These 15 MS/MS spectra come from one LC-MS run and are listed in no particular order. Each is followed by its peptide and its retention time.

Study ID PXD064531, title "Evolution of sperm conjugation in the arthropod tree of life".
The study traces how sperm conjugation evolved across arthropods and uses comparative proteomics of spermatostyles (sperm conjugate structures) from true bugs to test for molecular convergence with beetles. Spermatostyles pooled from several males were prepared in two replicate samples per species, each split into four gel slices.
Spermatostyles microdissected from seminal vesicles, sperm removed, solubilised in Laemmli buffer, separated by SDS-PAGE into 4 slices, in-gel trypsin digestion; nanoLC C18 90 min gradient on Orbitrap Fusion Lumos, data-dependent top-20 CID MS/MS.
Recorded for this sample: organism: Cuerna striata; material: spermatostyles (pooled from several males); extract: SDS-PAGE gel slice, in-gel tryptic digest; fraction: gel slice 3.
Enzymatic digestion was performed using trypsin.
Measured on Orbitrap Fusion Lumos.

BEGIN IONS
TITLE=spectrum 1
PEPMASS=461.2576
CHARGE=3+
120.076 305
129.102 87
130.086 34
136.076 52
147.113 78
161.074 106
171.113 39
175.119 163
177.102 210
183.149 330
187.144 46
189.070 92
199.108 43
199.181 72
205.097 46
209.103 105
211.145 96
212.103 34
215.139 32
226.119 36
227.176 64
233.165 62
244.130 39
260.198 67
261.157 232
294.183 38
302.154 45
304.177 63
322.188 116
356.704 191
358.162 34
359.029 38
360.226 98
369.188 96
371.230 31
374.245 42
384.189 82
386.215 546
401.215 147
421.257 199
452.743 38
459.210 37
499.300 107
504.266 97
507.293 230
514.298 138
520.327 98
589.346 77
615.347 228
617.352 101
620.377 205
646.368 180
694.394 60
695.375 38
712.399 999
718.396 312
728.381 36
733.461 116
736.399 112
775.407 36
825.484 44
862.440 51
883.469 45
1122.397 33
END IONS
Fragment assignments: 175.12 y1, 209.10 b2, 322.19 b3, 369.19 y3-NH3, 386.22 y3, 421.26 b4, 499.30 y4, 520.33 b5, 589.35 b6-H2O, 646.37 y5, 718.40 b7-H2O, 736.40 b7, 775.41 y6, 862.44 y7, 883.47 b8
Interpretation: HALVVSEFIPNR [high, 99%]
Retention time: 72.1 min

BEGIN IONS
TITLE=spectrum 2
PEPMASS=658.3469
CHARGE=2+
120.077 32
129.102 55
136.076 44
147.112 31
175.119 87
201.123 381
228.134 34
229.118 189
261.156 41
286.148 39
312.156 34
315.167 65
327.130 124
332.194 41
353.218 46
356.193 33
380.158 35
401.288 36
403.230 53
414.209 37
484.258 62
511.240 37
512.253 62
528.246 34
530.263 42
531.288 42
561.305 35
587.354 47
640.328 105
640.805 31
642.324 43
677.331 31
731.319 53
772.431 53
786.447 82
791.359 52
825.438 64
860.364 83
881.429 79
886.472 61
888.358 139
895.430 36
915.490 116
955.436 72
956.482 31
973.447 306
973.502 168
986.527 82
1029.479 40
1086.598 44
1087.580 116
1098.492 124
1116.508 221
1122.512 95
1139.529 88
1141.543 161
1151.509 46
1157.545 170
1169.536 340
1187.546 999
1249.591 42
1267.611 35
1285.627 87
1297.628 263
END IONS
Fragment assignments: 175.12 y1, 201.12 a2, 229.12 b2, 312.16 b3-H2O, 401.29 y3, 587.35 y5, 786.45 y7, 915.49 y8, 986.53 y9, 1087.58 y10
Interpretation: DLTAEQAADILR [high, 99%]
Probably co-isolated: DILSNLQQAANK, charge 2, m/z 657.85; its peaks: 147.11 y1, 261.16 y2, 332.19 y3, 403.23 y4, 531.29 y5, 772.43 y7, 886.47 y8, 973.50 y9, 1086.60 y10
Retention time: 81.0 min

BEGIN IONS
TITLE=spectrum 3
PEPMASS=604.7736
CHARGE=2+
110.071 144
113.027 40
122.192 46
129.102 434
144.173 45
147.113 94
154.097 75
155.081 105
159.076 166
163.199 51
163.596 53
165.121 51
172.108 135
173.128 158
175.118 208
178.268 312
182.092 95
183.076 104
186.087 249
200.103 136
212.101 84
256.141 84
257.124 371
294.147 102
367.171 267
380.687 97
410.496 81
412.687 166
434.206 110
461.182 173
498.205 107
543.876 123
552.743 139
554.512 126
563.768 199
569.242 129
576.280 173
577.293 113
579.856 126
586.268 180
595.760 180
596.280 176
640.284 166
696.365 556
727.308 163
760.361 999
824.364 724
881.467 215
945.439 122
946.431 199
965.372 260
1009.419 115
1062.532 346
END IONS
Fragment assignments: 129.10 y1-H2O, 147.11 y1, 172.11 a2, 182.09 b2-H2O, 183.08 b2-NH3, 200.10 b2, 257.12 b3, 294.15 y2, 367.17 b4-H2O, 380.69 y8-CH4SO++, 412.69 y8++, 434.21 y4-CH4SO, 498.21 y4, 569.24 y5, 576.28 y6-CH4SO, 640.28 y6, 727.31 y7, 760.36 y8-CH4SO, 824.36 y8
Interpretation: QAGQPSAAGM(+15.99)M(+15.99)K [high, 99%]
Retention time: 20.4 min

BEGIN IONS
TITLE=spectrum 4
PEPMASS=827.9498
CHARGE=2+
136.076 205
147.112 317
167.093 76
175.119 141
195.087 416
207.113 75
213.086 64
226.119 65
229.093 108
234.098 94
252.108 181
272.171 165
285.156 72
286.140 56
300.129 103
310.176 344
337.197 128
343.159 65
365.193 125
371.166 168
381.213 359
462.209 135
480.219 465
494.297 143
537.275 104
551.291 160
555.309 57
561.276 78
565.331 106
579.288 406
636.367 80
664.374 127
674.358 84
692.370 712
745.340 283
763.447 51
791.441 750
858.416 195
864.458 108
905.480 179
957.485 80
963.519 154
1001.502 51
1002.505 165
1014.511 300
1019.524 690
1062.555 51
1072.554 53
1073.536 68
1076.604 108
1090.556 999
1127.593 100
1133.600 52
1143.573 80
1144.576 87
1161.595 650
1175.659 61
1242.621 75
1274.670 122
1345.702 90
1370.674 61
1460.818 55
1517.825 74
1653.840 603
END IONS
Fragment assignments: 136.08 immonium Y, 147.11 y1, 167.09 a2, 195.09 b2, 229.09 int NN, 234.10 b3-H2O, 252.11 b3, 286.14 int GLD, 300.13 int NNA, 310.18 y2, 337.20 a4, 343.16 int GGLD, 365.19 b4, 371.17 int NNAA, 381.21 y3, 462.21 b5-H2O, 480.22 b5, 494.30 y4, 537.28 b11-NH3++, 551.29 a6, 561.28 b6-H2O, 565.33 y5, 579.29 b6, 636.37 y6, 664.37 a7, 674.36 b7-H2O, 692.37 b7, 763.45 a8, 791.44 b8, 864.46 y8, 905.48 b9, 963.52 y9, 1001.50 b10-H2O, 1002.51 b10-NH3, 1019.52 b10, 1072.55 b11-H2O, 1073.54 b11-NH3, 1076.60 y10, 1090.56 b11, 1133.60 a12, 1143.57 b12-H2O, 1144.58 b12-NH3, 1161.60 b12, 1175.66 y11, 1274.67 b13, 1345.70 b14, 1460.82 y14, 1517.83 y15
Interpretation: HGGLDVLVNNAAIAYK [high, 99%]
Retention time: 77.7 min

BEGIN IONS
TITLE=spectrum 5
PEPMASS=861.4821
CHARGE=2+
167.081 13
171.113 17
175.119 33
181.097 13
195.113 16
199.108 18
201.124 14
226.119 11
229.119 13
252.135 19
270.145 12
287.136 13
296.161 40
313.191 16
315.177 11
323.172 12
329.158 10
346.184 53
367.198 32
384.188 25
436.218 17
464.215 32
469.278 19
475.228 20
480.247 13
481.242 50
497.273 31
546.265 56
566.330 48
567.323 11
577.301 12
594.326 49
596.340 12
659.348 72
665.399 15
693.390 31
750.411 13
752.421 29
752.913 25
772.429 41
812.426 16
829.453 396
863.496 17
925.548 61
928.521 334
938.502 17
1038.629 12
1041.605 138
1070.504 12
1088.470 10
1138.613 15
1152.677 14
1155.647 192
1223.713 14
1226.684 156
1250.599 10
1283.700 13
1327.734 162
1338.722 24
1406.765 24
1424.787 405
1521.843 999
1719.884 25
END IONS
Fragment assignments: 171.11 int GL, 175.12 y1, 181.10 int PT-H2O, 195.11 int PP, 199.11 int PT, 201.12 b2, 252.14 int PTA-H2O, 270.15 int PTA, 287.14 int TAN, 296.16 int PPT, 329.16 y3-NH3, 346.18 y3, 367.20 int PPTA, 384.19 int PTAN, 475.23 y4, 481.24 int PPTAN, 497.27 int PTANL, 546.27 y5, 594.33 int PPTANL, 596.34 int PTANLV, 659.35 y6, 752.42 y15-H2O++, 752.91 y15-NH3++, 772.43 y7, 812.43 y8-NH3, 829.45 y8, 928.52 y9, 1041.61 y10, 1138.61 y11-NH3, 1155.65 y11, 1226.68 y12, 1327.73 y13, 1406.77 y14-H2O, 1424.79 y14, 1521.84 y15
Interpretation: LSPPTANLVGLLAENGR [high, 99%]
Retention time: 96.7 min

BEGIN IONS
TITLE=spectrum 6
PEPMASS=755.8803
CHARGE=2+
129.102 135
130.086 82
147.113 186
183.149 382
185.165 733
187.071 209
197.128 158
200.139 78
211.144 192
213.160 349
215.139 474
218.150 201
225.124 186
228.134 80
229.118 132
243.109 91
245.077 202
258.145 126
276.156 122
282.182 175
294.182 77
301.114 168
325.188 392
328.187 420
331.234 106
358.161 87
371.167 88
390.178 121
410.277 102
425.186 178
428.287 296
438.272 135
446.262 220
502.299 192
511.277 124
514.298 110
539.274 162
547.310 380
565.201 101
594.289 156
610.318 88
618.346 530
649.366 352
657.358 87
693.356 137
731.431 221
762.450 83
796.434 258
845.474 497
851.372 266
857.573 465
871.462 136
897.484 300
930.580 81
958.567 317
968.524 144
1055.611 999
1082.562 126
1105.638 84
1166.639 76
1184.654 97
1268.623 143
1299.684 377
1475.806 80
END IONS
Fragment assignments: 129.10 y1-H2O, 130.09 y1-NH3, 147.11 y1, 215.14 a2, 225.12 b2-H2O, 331.23 y3, 502.30 y5, 649.37 y6, 796.43 y7, 897.48 y8, 968.52 y9, 1082.56 y10, 1268.62 y12
Interpretation: ELGENATFFGNAIK [fairly high, 95%]
Probably co-isolated: VLDEPINIATGIEK, charge 2, m/z 756.42; its peaks: 213.16 b2, 276.16 y2, 328.19 b3, 446.26 y4, 547.31 y5, 618.35 y6, 731.43 y7, 845.47 y8, 1055.61 y10, 1184.65 y11, 1299.68 y12
Retention time: 81.8 min

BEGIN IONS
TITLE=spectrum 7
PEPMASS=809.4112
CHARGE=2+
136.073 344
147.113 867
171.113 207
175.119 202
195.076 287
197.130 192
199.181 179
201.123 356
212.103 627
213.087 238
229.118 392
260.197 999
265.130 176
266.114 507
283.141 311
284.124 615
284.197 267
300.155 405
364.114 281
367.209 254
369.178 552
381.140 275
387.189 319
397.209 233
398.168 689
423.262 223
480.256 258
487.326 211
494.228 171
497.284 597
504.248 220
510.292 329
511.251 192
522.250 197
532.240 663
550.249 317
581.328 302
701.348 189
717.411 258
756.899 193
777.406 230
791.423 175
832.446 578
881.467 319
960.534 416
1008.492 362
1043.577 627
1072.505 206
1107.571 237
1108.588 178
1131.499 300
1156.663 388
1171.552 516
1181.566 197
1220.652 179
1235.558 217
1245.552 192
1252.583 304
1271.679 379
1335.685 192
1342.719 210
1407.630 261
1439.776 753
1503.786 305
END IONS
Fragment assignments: 147.11 y1, 195.08 b2-NH3, 212.10 b2, 260.20 y2, 265.13 b3-H2O, 266.11 b3-NH3, 283.14 b3, 284.12 int PAD, 300.16 int ADI, 381.14 b4-NH3, 397.21 int PADI, 398.17 b4, 487.33 y4, 494.23 b5-NH3, 504.25 int DIM(+15.99)K, 511.25 b5, 717.41 y6, 832.45 y7, 960.53 y8, 1043.58 y9-CH4SO, 1107.57 y9, 1131.50 b10, 1156.66 y10-CH4SO, 1220.65 y10, 1245.55 b11, 1271.68 y11-CH4SO, 1335.69 y11, 1342.72 y12-CH4SO, 1439.78 y13-CH4SO, 1503.79 y13
Interpretation: NPADIM(+15.99)KDTENILK [high, 99%]
Retention time: 64.8 min

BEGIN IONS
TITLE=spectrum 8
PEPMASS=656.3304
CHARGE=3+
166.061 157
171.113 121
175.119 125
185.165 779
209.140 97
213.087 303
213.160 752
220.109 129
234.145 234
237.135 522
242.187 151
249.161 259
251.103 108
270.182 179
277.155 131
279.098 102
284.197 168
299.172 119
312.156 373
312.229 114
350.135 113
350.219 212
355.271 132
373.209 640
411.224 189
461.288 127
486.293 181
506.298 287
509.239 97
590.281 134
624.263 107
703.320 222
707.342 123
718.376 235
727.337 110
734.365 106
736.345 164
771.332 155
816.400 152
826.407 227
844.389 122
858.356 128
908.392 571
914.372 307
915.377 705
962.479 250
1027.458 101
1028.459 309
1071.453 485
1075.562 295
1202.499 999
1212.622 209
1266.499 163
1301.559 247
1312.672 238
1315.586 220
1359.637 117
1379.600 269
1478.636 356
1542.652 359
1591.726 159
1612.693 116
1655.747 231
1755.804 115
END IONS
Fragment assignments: 242.19 b2, 355.27 b3, 461.29 y3, 736.35 y5, 908.39 y7, 1071.45 y8, 1202.50 y9, 1301.56 y10
Interpretation: IKIPDVVMYGDC(+57.02)DWKK [high, 99%]
Retention time: 78.2 min

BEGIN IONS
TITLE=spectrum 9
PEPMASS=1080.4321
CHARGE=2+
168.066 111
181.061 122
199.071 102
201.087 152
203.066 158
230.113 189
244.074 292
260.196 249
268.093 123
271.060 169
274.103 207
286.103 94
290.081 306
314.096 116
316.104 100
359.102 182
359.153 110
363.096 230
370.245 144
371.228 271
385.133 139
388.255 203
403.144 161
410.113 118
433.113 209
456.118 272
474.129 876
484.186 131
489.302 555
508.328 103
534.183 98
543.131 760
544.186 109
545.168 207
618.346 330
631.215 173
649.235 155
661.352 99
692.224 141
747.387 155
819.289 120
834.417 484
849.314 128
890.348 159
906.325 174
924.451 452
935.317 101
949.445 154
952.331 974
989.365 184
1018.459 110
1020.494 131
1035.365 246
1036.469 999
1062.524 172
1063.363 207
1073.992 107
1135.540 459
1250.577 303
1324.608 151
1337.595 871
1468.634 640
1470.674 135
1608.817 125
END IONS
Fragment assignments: 201.09 int AE, 203.07 int SD, 230.11 int TQ, 260.20 y2, 274.10 int SDA, 290.08 b2, 359.10 b3-H2O, 359.15 int ETQ, 363.10 int C(+57.02)SD, 370.25 y3-H2O, 371.23 y3-NH3, 388.26 y3, 403.14 int SDAE, 474.13 b4-H2O, 489.30 y4, 545.17 b5-H2O, 618.35 y5, 692.22 b6, 747.39 y6, 834.42 y7, 949.45 y8, 1018.46 y9-H2O, 1036.47 y9, 1135.54 y10, 1250.58 y11, 1337.60 y12, 1468.63 y13
Interpretation: EC(+57.02)SDAEMSDVSDSEETQIK [high, 99%]
Retention time: 56.8 min

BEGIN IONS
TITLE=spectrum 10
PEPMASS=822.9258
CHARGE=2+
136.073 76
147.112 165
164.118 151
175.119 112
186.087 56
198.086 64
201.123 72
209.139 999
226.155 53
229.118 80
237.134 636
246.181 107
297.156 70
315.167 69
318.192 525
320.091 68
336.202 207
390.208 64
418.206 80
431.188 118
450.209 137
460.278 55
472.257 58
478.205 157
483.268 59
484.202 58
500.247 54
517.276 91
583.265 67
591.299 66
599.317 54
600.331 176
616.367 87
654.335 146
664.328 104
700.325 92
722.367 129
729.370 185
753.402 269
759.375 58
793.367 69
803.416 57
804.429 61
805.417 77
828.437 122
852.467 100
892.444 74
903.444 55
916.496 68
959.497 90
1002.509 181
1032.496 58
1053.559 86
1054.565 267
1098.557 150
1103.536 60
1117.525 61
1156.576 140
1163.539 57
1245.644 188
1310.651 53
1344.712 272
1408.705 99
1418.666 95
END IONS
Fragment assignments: 147.11 y1, 201.12 int VE-CO, 209.14 a2, 229.12 int VE, 237.13 b2, 246.18 y2, 318.19 b3-H2O, 320.09 int GM(+15.99)D, 336.20 b3, 418.21 int VFGN, 460.28 y4, 483.27 b4, 600.33 y6-CH4SO, 654.34 b6, 664.33 y6, 700.33 b13++, 753.40 b7, 793.37 y7, 852.47 b8, 892.44 y8, 1245.64 y12-CH4SO, 1344.71 y13-CH4SO, 1408.71 y13
Interpretation: HVVFGNVVEGM(+15.99)DVVK [high, 99%]
Retention time: 65.1 min

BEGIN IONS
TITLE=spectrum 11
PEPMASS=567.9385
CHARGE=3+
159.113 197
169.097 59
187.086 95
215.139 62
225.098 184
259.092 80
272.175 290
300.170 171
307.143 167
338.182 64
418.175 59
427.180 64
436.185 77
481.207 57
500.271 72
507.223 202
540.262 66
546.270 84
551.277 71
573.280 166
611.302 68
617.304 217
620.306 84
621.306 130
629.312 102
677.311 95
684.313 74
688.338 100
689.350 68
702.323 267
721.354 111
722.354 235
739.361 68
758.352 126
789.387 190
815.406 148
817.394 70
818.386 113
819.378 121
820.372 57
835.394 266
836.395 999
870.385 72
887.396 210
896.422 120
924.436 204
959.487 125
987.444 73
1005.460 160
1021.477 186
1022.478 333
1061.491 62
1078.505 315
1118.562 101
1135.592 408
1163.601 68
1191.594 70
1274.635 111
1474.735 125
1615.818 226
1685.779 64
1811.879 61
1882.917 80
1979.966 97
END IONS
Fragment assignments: 500.27 b4, 573.28 y5, 611.30 b5-H2O, 629.31 b5, 677.31 b11++, 684.31 y6-H2O, 702.32 y6, 758.35 b6, 815.41 y7, 887.40 b7
Interpretation: KEEIEEEIESHMAK [high, 99%]
Retention time: 61.5 min

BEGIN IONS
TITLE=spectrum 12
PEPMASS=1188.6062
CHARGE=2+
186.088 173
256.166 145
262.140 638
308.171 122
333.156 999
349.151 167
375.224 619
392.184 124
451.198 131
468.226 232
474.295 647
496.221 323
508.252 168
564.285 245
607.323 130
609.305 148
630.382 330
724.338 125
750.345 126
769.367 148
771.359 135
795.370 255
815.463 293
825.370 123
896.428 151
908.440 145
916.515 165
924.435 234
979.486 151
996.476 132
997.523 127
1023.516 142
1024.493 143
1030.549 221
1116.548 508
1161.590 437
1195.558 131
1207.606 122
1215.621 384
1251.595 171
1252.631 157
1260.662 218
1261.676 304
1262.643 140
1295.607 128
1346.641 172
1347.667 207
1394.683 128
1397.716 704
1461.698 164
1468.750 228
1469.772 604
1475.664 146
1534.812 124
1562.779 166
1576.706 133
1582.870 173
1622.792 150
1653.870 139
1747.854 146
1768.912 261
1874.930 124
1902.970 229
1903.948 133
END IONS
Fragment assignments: 186.09 int GQ, 256.17 int ALA, 262.14 y2, 308.17 int AHV, 333.16 b3, 349.15 int GQY, 375.22 y3, 392.18 int YID, 468.23 a4, 474.30 y4, 496.22 b4, 609.31 b5, 630.38 y6, 724.34 b6, 795.37 b7, 815.46 y8, 908.44 b8, 916.52 y9, 979.49 b9, 1030.55 y10, 1116.55 b10, 1161.59 y11, 1215.62 b11, 1260.66 y12, 1261.68 y12 isotope, 1346.64 b12, 1397.72 y13, 1468.75 y14
Interpretation: FGQYIDALAHVMNTGQGVVLDK [high, 99%]
Retention time: 102.6 min

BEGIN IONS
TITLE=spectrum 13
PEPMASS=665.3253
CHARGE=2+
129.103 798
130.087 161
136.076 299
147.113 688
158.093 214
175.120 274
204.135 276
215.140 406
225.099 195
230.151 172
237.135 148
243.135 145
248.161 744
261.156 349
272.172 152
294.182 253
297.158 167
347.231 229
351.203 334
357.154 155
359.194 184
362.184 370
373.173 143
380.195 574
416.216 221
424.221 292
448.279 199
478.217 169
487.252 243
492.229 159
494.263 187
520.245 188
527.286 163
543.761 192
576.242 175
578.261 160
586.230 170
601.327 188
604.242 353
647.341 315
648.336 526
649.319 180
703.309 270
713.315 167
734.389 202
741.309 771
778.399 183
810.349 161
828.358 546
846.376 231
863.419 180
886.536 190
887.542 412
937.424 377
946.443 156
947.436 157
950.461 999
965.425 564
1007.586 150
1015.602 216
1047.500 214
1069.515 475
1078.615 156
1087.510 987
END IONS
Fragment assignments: 129.10 y1-H2O, 130.09 y1-NH3, 136.08 immonium Y, 147.11 y1, 215.14 a2, 225.10 int HS, 230.15 y2-H2O, 237.14 int HV, 243.14 b2, 248.16 y2, 347.23 y3, 362.18 b3-H2O, 380.20 b3, 578.26 b5-H2O, 734.39 y6, 741.31 b6-H2O, 828.36 b7-H2O, 846.38 b7, 863.42 y7, 950.46 y8, 965.43 b8-H2O, 1069.52 y9-H2O, 1087.51 y9
Interpretation: ELHSEYSHVTK [high, 99%]
Retention time: 27.6 min

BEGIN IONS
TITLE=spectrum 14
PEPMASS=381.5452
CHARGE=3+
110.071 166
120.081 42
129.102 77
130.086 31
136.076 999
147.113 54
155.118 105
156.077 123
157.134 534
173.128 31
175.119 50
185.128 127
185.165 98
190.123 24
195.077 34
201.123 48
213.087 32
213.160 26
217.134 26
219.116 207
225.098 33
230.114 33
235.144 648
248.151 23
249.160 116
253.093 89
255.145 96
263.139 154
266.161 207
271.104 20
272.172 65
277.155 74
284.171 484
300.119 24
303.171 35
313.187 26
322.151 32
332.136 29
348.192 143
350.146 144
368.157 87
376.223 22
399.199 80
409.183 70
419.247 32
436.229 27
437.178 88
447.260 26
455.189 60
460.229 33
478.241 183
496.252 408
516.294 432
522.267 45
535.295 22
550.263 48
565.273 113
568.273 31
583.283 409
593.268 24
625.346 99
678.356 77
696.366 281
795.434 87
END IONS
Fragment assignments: 110.07 immonium H, 129.10 y1-H2O, 130.09 y1-NH3, 136.08 immonium Y, 147.11 y1, 157.13 a2, 173.13 int IS-CO, 185.13 b2, 185.17 int VI-CO, 201.12 int IS, 213.09 int PD, 213.16 int VI, 225.10 int DH-CO, 235.14 int YV-CO, 249.16 int LY-CO, 253.09 int DH, 263.14 int YV, 266.16 y2-H2O, 277.16 int LY, 284.17 y2, 300.12 int SPD, 348.19 b3, 350.15 int PDH, 376.22 int LYV, 399.20 y3, 437.18 int SPDH, 447.26 b4, 478.24 y4-H2O, 496.25 y4, 565.27 y5-H2O, 583.28 y5, 678.36 y6-H2O, 696.37 y6, 795.43 y7
Interpretation: ALYVISPDHK [high, 99%]
Retention time: 50.6 min

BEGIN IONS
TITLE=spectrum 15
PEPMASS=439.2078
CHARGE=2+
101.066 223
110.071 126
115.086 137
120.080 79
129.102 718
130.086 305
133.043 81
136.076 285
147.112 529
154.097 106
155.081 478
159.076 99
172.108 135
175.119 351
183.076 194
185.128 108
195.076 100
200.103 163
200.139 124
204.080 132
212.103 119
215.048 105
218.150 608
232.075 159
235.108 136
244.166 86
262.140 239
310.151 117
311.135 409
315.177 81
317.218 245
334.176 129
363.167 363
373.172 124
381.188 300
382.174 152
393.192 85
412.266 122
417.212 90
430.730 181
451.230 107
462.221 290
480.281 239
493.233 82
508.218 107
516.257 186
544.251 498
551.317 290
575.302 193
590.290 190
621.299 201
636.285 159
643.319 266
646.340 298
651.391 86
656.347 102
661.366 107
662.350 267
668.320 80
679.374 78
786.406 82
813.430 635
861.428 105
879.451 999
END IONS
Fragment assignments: 129.10 y1-H2O, 130.09 y1-NH3, 133.04 immonium C(cam), 147.11 y1, 204.08 a2, 232.08 b2, 262.14 y2, 373.17 y3-H2O, 462.22 y4, 575.30 y5, 646.34 y6
Interpretation: AC(+57.02)AIAEDK [high, 99%]
Probably co-isolated: QAQAYVAK, charge 2, m/z 439.74; its peaks: 200.10 b2, 218.15 y2, 317.22 y3, 480.28 y4, 551.32 y5, 679.37 y6
Retention time: 26.4 min